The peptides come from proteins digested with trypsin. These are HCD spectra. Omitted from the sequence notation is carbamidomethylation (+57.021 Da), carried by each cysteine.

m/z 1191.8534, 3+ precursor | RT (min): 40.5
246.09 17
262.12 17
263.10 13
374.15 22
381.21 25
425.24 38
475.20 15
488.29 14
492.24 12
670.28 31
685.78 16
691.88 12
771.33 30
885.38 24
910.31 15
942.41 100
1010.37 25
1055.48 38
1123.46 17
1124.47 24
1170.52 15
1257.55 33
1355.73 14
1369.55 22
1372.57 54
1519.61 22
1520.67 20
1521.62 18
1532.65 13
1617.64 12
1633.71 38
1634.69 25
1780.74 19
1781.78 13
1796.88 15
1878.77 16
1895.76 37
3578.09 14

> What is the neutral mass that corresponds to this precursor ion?
3572.538 Da, i.e. (m/z − 1.00728) × 3.

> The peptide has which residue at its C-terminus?
K (lysine).

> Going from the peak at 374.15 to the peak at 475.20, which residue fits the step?
The spacing of 101.05 matches threonine (T), whose residue mass is 101.05.

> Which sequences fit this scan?
NMQTCEYTINNPVIDFNFDSDIGNTCESFK, probability 0.99

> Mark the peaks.
246.09  b2
262.12  internal FN
263.10  internal DF
374.15  b3
381.21  y3
425.24  internal PVID
475.20  b4
492.24  y4-H2O
670.28  y5
771.33  y6
885.38  y7
910.31  b7-NH3
942.41  y8
1010.37  b8-H2O
1055.48  y9
1123.46  b9-H2O
1170.52  y10
1257.55  y11
1369.55  b11
1372.57  y12
1519.61  y13
1633.71  y14
1780.74  y15
1878.77  y16-NH3
1895.76  y16

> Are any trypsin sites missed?
Missed cleavages: none.